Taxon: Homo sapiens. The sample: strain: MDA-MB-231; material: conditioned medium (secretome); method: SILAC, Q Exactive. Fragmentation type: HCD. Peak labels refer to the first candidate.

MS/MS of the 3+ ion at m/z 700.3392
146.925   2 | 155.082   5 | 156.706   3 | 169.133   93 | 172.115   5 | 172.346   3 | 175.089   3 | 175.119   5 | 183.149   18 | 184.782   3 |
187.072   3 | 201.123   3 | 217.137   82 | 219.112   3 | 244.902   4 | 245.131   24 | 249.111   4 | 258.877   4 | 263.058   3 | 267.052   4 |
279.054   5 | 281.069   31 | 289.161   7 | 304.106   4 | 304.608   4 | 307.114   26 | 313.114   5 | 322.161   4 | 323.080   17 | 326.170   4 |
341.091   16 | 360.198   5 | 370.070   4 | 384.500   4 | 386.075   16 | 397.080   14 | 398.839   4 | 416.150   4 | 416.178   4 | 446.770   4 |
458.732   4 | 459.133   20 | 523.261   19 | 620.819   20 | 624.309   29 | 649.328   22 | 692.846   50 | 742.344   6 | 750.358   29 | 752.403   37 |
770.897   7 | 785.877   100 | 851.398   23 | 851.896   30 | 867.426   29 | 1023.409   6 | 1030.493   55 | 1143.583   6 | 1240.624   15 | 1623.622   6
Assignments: y1 (175.119), y3 (289.161), y4 (360.198), y5 (523.261), y6 (624.309)
Peptide call: [Acetyl]-KQVMADSGPIYDQTYAGGR
Conf.: highly likely
Mods: acetylation on the N-terminus | Precursor mass error: +8.0 ppm | Bond coverage: 5 of 18 | Taxon: Homo sapiens